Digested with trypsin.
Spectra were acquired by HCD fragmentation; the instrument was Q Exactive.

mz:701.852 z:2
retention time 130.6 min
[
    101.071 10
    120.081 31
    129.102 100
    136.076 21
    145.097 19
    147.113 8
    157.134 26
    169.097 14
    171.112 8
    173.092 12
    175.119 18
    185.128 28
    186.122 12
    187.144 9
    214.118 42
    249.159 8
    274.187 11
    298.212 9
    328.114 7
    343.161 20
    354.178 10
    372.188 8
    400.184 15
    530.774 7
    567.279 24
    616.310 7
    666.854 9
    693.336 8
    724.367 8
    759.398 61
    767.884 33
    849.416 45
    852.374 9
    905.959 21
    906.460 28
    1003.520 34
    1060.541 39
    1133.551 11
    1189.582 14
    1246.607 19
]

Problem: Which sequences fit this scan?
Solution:
1. (+57.02)-VGEGPFPTELSGR [probable]

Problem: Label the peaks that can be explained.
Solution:
m/z 175.119: y(1)
m/z 759.398: y(7)
m/z 906.460: y(8)
m/z 1003.520: y(9)
m/z 1060.541: y(10)
m/z 530.774: y(10)^2
m/z 1189.582: y(11)
m/z 1246.607: y(12)
m/z 214.118: b(2)
m/z 343.161: b(3)
m/z 400.184: b(4)
m/z 129.102: a(1)
m/z 186.122: a(2)
m/z 372.188: a(4)
m/z 693.336: precursor-NH3^2
m/z 120.081: imm F

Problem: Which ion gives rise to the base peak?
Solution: The ion a(1) accounts for m/z 129.102: the first residue (V), charge 1+, minus CO.

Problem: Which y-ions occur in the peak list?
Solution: y1, y7, y8, y9, y10, y11 and y12.